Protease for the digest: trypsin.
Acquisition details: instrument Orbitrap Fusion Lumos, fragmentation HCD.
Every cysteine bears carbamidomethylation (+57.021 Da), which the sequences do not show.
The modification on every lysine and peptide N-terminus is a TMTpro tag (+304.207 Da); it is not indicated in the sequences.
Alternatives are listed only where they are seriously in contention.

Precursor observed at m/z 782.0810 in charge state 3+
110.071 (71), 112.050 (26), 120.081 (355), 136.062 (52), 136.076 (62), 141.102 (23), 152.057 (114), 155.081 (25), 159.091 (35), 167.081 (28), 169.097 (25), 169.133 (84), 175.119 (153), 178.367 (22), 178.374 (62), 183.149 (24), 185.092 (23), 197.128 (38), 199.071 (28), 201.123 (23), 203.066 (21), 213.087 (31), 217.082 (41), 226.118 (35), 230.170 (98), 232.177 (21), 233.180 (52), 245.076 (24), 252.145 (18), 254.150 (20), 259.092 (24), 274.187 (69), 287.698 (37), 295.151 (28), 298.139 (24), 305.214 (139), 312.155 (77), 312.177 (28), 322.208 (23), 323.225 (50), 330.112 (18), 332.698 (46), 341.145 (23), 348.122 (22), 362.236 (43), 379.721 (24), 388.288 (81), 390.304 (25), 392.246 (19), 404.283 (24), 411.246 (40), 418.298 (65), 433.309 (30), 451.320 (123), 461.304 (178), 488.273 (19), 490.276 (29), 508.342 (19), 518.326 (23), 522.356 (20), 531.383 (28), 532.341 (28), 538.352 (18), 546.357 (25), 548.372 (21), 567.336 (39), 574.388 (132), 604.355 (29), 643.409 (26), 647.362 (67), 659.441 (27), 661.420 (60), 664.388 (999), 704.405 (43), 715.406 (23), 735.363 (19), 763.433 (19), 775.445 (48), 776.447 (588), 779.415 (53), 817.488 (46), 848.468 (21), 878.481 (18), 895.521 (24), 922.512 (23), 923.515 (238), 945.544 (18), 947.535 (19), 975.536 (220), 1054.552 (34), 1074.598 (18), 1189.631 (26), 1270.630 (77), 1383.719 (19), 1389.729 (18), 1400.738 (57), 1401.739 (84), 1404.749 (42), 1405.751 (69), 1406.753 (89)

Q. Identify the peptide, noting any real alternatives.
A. GVLSDFMTDVPVDPGVVHR (prob. 0.99)

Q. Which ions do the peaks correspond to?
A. imm. H = 110.071, imm. F = 120.081, PG internal = 155.081, VP-CO internal = 169.133, y(1) = 175.119, DP-CO internal = 185.092, VP internal = 197.128, TD-H2O internal = 199.071, LS internal = 201.123, SD internal = 203.066, DP internal = 213.087, TD internal = 217.082, PGV internal = 254.150, y(2)-NH3 = 295.151, whole tag = 305.214, DVP internal = 312.155, y(2) = 312.177, MTD-H2O internal = 330.112, y(6)++ = 332.698, MTD internal = 348.122, b(1) = 362.236, y(3) = 411.246, a(2) = 433.309, b(2) = 461.304, y(9)++ = 488.273, PGVVH internal = 490.276, y(5) = 567.336, b(3) = 574.388, b(4)-H2O = 643.409, y(6)-NH3 = 647.362, b(4) = 661.420, y(6) = 664.388, b(5) = 776.447, y(7) = 779.415, y(8) = 878.481, a(6) = 895.521, b(6) = 923.515, y(9) = 975.536, b(7) = 1054.552, y(10) = 1074.598, y(11) = 1189.631, b(9) = 1270.630